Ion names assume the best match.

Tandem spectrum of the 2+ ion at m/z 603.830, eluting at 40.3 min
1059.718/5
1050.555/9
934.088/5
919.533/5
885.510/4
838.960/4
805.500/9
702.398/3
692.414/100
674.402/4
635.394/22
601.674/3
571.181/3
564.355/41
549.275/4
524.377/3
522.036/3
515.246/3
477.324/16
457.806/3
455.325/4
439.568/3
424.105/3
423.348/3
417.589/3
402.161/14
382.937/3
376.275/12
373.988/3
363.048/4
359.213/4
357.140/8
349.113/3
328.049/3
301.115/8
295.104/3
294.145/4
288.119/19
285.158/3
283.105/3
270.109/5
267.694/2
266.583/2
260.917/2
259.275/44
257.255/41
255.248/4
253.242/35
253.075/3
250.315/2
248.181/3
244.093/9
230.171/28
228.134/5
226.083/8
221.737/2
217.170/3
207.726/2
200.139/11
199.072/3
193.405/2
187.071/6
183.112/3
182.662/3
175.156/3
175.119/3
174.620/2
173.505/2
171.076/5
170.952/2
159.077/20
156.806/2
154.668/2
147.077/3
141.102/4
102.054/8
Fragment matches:
y5+: 692.41
y3+: 564.36
cleaved tag: 230.17
y4+: 635.39
b2+: 159.08
b3+: 288.12
y2+: 477.32
b4+: 402.16
y1+: 376.28
internal-NI-CO: 200.14
y6+: 805.50
internal-EN: 244.09
immonium E: 102.05
internal-EN-H2O: 226.08
internal-GEN: 301.12
internal-GE: 187.07
y7+: 919.53
b3-H2O+: 270.11
internal-NI: 228.13
y5-H2O+: 674.40
b5+: 515.25
internal-NIG: 285.16
internal-GEN-H2O: 283.11
Likeliest peptide: TGENIGASTK[+229.1629], 99%
Mods: a TMT 6/10/11-plex tag on K10
Formula: C47[13C]4H88N13[15N]O19
Calculated monoisotopic mass: 1205.6455 Da
Explained intensity: 56%
Cleavages seen: 8 of 9

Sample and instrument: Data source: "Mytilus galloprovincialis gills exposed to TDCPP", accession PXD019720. The analysed material came from Mytilus galloprovincialis. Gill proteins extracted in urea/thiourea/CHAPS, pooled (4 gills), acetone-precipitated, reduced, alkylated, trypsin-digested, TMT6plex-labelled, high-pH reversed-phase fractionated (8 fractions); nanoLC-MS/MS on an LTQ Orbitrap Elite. Proteins were digested with trypsin. Acquisition was done on LTQ Orbitrap Elite.